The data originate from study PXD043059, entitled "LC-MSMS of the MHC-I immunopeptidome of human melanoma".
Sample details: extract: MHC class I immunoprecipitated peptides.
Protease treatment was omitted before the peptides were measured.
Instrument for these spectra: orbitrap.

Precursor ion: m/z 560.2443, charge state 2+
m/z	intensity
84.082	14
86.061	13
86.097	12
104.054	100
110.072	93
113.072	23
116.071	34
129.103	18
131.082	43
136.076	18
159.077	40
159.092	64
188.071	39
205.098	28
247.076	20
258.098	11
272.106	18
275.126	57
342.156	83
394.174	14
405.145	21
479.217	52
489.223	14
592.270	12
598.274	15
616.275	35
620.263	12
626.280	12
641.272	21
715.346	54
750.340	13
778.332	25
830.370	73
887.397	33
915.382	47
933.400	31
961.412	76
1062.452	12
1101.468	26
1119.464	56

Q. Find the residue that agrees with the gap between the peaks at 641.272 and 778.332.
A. Observed 137.060, residue mass 137.059, matched to histidine (H).

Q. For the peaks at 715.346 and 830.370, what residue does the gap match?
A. The difference is 115.024, which corresponds to aspartate (D), residue mass 115.027.

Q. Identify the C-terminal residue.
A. Residue: tryptophan (W).

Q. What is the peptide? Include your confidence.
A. GTMDVHHHW
Est. probability: 0.99

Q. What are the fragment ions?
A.
mz,ion
205.098,y1
342.156,y2
479.217,y3
616.275,y4
715.346,y5
830.370,y6
961.412,y7
1062.452,y8
159.077,b2
405.145,b4
641.272,b6
778.332,b7
272.106,b3-H2O
131.082,a2
750.340,a7
247.076,int. MD
275.126,int. HH
489.223,int. DVHH
104.054,immonium M
110.072,immonium H
159.092,immonium W